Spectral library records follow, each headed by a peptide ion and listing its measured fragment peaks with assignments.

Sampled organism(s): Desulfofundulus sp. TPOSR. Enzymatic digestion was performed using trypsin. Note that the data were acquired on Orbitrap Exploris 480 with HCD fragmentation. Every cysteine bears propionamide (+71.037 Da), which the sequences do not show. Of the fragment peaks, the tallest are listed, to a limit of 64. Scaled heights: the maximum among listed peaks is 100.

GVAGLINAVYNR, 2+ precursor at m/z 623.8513
102.056 20
104.054 15
107.509 10
110.072 12
120.082 29
126.056 12
129.103 100 a2
130.087 14
134.890 9
136.076 21 imm. Y
137.821 8
143.118 13
147.115 12
157.098 17 b2
173.129 13
175.120 23 y1
183.114 12
200.141 16 a3
201.125 37
227.104 10
228.134 19 b3
242.152 24 int(AGL)
244.130 13
285.160 16 b4
299.173 9 int(INA)
312.154 10
370.246 16 a5
385.257 15
398.242 13 b5
443.253 15
452.227 17 y3
470.187 17
551.300 11 y4
552.296 13
575.827 88
583.280 17
616.671 11
617.008 12
718.354 31
736.374 94 y6
748.902 14
762.404 10
849.458 62 y7
885.502 19
945.486 29
1019.563 29 y9
1053.593 35
1058.559 16
1090.605 30 y10
1100.486 9
1103.594 14
1180.890 9
ID confidence: 0.99

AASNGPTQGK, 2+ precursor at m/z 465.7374
110.071 28
115.088 100 a2
129.103 57 y1-H2O
143.083 77 b2
151.626 22
173.040 25
204.134 30 y2
254.199 22
272.756 20
314.693 47
332.194 20 y3
385.694 25 y8-H2O^2
392.222 24
530.297 44 y5
535.263 22
587.319 95 y6
628.377 66
629.395 26
701.363 60 y7
771.377 28
788.388 94 y8
ID confidence: 0.99

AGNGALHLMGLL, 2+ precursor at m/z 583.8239
112.557 19
120.082 32
126.198 20
129.067 28 b2
132.103 81 y1
134.248 19
143.119 37
148.593 17
150.403 19
163.223 19
504.281 24
552.297 19
683.389 20 y6
734.402 30 b8
794.421 30
865.430 31 b9
922.471 100 b10
924.550 23 y9
1035.542 41 b11
1136.490 20
ID confidence: 0.99

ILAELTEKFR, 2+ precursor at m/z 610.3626
101.071 2
104.054 2
110.072 3
110.388 2
110.397 4
120.082 3 imm. F
129.103 6
136.076 5
144.082 3
157.135 4 int(LA-CO)
173.093 4 int(AE-CO)
175.120 7 y1
185.129 5 int(LA)
185.166 3
193.099 2
199.182 52 a2
201.088 7 int(AE)
227.177 31 b2
294.185 2
298.215 10 b3
314.172 10 int(LAE)
322.192 4 y2
325.188 2
356.220 2
397.234 6 y6^2
399.261 3 a4
409.885 2
427.257 11 b4
444.259 3
450.288 6 y3
452.748 4 y7-H2O^2
453.259 2
461.758 8 y7^2
488.263 2
497.274 36 y8^2
501.776 2
545.314 2
553.816 35 y9^2
561.316 2 y4-H2O
579.326 8 y4
601.361 2
614.328 9
670.864 3
671.373 3
680.376 33 y5
720.404 2
745.889 2
776.435 3 y6-NH3
793.462 27 y6
820.438 4
820.954 2
860.977 2
877.488 3
922.506 29 y7
975.536 3 y8-H2O
976.533 4 y8-H2O isotope
993.542 100 y8
1088.607 2 y9-H2O
1106.629 11 y9
ID confidence: 0.90